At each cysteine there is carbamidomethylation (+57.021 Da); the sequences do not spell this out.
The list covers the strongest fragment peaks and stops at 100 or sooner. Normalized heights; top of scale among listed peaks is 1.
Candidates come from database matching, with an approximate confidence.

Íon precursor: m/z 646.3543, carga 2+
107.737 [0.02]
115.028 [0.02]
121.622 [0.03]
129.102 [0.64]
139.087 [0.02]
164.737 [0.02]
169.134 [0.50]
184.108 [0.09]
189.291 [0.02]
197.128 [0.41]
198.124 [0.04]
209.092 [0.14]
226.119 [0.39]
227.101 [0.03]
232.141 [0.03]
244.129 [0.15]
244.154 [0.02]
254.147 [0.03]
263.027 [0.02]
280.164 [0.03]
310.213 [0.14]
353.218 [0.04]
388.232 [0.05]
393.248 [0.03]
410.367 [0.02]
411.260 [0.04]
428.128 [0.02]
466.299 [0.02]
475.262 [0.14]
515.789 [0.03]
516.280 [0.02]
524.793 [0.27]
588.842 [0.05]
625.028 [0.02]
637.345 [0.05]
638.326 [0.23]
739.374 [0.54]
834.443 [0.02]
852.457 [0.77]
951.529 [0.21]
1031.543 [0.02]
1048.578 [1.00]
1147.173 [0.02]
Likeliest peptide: DKPVLTYSGVGR
Confidence: 99%
Mods: none | Molecular formula: C57H94N16O18 | Calculated mass: 1290.6932 Da | Explained intensity: 79% | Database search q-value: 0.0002 | From protein: Cholesterol oxidase (ASPBRDRAFT_204420, A0A1L9URA2) | Location: 552-563 | Protein's organism: Aspergillus brasiliensis
Fragment matches: PV-CO internal = 169.134 | PV internal = 197.128 | b2-H2O = 226.119 | b2-NH3 = 227.101 | y2 = 232.141 | b2 = 244.129 | PVL internal = 310.213 | y4 = 388.232 | PVLT internal = 411.260 | y5 = 475.262 | y10-H2O^2 = 515.789 | y10-NH3^2 = 516.280 | y10^2 = 524.793 | y11^2 = 588.842 | p-H2O^2 = 637.345 | y6 = 638.326 | y7 = 739.374 | y8-H2O = 834.443 | y8 = 852.457 | y9 = 951.529 | y10 = 1048.578

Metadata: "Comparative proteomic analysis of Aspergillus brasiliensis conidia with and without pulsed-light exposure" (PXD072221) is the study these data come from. The sample under study is from Aspergillus brasiliensis CBS 101740. Recorded for this sample: strain: CBS 101740; material: conidia; treatment: pulsed light; dose: 1.24 J/cm2. The digestion used trypsin. MS/MS acquired on Q Exactive HF.